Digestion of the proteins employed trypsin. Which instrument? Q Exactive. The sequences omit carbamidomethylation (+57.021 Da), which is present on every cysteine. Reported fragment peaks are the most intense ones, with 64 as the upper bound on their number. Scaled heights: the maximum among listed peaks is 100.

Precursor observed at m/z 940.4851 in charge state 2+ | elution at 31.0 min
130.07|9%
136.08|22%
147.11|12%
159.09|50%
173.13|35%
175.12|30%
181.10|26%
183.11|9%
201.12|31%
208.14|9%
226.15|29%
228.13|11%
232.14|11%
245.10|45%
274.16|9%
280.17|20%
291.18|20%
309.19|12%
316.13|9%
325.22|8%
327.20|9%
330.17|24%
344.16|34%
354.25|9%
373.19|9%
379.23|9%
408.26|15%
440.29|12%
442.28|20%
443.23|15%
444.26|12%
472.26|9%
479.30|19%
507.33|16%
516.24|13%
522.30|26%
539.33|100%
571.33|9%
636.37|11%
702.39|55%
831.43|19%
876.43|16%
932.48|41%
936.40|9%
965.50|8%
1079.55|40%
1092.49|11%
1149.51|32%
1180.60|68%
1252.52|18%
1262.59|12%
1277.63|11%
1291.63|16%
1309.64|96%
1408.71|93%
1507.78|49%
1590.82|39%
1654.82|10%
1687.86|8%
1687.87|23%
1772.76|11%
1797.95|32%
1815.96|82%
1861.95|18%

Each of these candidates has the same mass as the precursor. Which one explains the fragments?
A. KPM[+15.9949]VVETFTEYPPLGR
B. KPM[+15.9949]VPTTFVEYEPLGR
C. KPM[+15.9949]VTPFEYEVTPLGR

A

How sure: secure, 99%
Peak identities: y1 at 175.12, y2 at 232.14, y4 at 442.28, y5 at 539.33, y6 at 702.39, y7 at 831.43, y8 at 932.48, y9 at 1079.55, y10 at 1180.60, y11 at 1309.64, y12 at 1408.71, y13 at 1507.78, y14 at 1654.82, y15 2+ at 876.43, b2 at 226.15, b3 at 373.19, b4 at 472.26, b5 at 571.33, y5-NH3 at 522.30, y11-H2O at 1291.63, y14-CH4SO at 1590.82, y15-CH4SO at 1687.87, b2-H2O at 208.14, b3-CH4SO at 309.19, b4-CH4SO at 408.26, b5-CH4SO at 507.33, b6-CH4SO at 636.37, a4 at 444.26, internal-PM[+15.9949] at 245.10, internal-VET at 330.17, internal-PM[+15.9949]V at 344.16, internal-PM[+15.9949]VV at 443.23, immonium Y at 136.08